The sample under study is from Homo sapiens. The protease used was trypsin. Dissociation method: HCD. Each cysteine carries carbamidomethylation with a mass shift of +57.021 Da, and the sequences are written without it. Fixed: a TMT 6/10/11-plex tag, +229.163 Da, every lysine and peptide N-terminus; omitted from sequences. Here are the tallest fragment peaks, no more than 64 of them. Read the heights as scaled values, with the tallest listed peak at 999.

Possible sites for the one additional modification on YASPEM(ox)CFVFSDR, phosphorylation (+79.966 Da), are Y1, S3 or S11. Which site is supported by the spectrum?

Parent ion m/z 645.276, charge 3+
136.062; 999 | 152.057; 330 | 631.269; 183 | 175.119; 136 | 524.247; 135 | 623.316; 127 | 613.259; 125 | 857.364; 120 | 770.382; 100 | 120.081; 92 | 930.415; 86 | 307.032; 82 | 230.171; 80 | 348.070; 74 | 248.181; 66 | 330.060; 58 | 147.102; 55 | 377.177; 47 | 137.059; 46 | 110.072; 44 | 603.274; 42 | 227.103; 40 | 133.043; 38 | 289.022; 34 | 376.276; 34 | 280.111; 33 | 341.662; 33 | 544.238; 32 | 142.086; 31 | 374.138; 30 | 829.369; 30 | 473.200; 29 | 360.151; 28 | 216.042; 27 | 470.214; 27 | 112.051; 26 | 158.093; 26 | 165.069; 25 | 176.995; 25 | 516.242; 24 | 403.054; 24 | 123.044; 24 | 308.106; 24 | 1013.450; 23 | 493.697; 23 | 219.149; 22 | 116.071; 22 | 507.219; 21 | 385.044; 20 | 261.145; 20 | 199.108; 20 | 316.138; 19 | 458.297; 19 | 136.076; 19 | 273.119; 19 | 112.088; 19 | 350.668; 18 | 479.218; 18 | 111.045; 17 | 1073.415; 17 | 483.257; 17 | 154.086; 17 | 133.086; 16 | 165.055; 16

Y1 accounts for b1 at 473.200 and b2 at 544.238, which S3 cannot do. y4 at 524.247, y5 at 623.316 and b3 at 631.269 will fit Y1 but will not fit S11. Site: Y1. Peptide: Y(ph)ASPEM(ox)CFVFSDR.

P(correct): 99%
Fragment ions: Imm-R-17 at 112.088, Imm-F at 120.081, Imm-C(cam) at 133.043, Imm-Y at 136.076, y1-17 at 158.093, y1 at 175.119, Imm-Y(ph) at 216.042, whole tag at 230.171, y2-17 at 273.119, y3-17 at 360.151, int(PEM(ox)) at 374.138, y3 at 377.177, b1 at 473.200, y4-17 at 507.219, a2 at 516.242, y4 at 524.247, b2 at 544.238, a3 at 603.274, b3-18 at 613.259, y5 at 623.316, b3 at 631.269, y6 at 770.382, a5 at 829.369, b5 at 857.364, y7 at 930.415, y8-64 at 1013.450